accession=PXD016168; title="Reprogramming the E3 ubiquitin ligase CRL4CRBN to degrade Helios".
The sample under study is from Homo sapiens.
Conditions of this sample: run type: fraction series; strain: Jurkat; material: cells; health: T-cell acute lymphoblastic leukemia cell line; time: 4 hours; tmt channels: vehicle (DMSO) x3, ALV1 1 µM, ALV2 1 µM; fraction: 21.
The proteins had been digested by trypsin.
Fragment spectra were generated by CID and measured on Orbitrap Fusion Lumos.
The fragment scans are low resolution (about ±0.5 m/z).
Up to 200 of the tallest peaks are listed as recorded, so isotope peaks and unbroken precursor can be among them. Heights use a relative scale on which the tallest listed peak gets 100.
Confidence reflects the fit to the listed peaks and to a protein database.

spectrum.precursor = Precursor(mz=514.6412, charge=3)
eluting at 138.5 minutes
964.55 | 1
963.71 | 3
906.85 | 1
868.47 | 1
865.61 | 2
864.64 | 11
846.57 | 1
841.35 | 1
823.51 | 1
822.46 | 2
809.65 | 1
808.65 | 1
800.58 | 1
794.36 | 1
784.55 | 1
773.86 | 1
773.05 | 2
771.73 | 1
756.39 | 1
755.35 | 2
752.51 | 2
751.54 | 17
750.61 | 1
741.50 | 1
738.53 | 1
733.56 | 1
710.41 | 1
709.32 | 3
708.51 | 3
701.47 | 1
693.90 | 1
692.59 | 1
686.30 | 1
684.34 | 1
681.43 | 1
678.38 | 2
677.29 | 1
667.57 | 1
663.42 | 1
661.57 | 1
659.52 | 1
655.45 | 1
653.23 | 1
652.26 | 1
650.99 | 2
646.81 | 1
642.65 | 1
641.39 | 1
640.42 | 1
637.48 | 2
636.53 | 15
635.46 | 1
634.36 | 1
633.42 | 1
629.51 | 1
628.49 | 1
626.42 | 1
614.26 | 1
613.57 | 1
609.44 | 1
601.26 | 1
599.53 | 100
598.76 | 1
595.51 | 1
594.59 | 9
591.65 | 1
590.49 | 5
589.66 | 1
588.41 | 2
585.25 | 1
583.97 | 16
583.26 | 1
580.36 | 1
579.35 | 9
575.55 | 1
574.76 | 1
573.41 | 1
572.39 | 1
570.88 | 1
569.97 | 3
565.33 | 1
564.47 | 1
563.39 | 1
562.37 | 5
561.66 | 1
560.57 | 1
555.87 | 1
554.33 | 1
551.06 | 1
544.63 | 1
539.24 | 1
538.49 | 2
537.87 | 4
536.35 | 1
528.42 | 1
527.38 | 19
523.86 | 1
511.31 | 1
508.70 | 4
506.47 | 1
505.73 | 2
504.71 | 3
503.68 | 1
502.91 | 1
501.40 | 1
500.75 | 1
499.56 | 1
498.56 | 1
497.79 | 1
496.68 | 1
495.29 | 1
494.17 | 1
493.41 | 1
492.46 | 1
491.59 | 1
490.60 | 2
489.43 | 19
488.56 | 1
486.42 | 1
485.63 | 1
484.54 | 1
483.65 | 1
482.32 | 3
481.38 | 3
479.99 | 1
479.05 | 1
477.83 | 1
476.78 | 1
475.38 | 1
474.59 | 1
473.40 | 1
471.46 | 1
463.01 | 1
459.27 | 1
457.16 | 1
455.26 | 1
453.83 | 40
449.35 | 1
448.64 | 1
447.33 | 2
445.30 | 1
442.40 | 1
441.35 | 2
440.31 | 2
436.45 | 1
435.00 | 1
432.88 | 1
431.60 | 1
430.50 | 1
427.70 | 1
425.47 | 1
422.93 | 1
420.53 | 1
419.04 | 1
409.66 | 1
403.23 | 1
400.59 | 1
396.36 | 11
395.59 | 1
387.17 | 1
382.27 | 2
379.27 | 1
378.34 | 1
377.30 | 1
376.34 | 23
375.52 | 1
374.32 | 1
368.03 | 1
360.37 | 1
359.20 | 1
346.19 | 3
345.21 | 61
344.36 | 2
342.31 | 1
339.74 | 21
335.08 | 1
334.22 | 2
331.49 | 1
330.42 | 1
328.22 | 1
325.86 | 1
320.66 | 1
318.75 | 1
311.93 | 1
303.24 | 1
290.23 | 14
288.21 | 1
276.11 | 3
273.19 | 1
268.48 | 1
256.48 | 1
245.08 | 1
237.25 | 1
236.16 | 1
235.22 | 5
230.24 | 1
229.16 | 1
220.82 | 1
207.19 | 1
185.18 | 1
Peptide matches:
1. [+229.1629]-DPHVLDFLK[+229.1629]: 0.99
Theoretical neutral mass: 1540.9019 Da; Error: -0.1 ppm; Matched intensity: 74%; Cleavages seen: 7 of 8; Protein match: Probable ATP-dependent RNA helicase DDX60-like (DDX60L, Q5H9U9); Order not fixed by the main ion series: P2-H3
Annotated peaks:
m/z 290.23: b3++
m/z 339.74: b4++
m/z 345.21: b1+
m/z 376.34: y1+
m/z 377.30: y1+ M+1
m/z 396.36: b5++
m/z 453.83: b6++
m/z 482.32: y6++
m/z 489.43: y2+
m/z 490.60: y2+ M+1
m/z 508.70: precursor-H2O+++
m/z 527.38: b7++
m/z 579.35: b3+
m/z 580.36: b3+ M+1
m/z 583.97: b8++
m/z 590.49: y8-H2O++
m/z 599.53: y8++
m/z 636.53: y3+
m/z 637.48: y3+ M+1
m/z 678.38: b4+
m/z 751.54: y4+
m/z 752.51: y4+ M+1
m/z 864.64: y5+
m/z 865.61: y5+ M+1
m/z 963.71: y6+
m/z 964.55: y6+ M+1